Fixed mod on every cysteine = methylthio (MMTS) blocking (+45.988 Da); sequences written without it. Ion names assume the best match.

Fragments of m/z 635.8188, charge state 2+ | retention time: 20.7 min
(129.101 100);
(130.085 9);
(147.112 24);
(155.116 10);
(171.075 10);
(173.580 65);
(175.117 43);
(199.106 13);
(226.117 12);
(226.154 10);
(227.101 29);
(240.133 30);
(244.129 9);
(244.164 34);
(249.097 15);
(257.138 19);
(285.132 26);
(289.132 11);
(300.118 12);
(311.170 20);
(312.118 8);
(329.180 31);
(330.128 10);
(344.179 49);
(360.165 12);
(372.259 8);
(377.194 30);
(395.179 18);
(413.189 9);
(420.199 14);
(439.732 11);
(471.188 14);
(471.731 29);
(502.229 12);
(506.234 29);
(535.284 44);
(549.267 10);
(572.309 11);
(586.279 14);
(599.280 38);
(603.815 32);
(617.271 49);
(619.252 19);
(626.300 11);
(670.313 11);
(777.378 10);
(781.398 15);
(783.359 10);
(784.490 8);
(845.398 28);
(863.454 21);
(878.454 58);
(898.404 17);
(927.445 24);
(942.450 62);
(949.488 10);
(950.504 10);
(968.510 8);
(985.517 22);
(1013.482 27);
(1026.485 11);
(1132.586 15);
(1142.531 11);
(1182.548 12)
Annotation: 240.13 = b2-H2O, 311.17 = b3-H2O, 329.18 = b3, 344.18 = y3, 439.73 = y8-CH4SO 2+, 471.19 = internal-PPM(+15.99)E, 471.73 = y8 2+, 502.23 = internal-PM(+15.99)EK, 599.28 = internal-PPM(+15.99)EK, 603.82 = p-CH4SO 2+, 670.31 = b6, 781.40 = y7-CH4SO, 845.40 = y7, 863.45 = b8-CH4SO, 878.45 = y8-CH4SO, 927.45 = b8, 942.45 = y8, 949.49 = y9-CH4SO, 1013.48 = y9, 1142.53 = y10
Possible identities:
1. KEAPPM(+15.99)EKPEV (prob. 70%)
2. KEAPP(+15.99)MEKPEV (prob. 25%)
Neutral mass: 1269.623 Da

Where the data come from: Origin (species): Mus musculus. Experimental condition: material: lacrimal gland; strain: BALB/c; health: healthy control; time: 38 weeks of age; extract: urea lysate, S-Trap tryptic digest. The proteins were cleaved with trypsin. Fragmentation by HCD; spectra measured on Orbitrap Fusion ETD.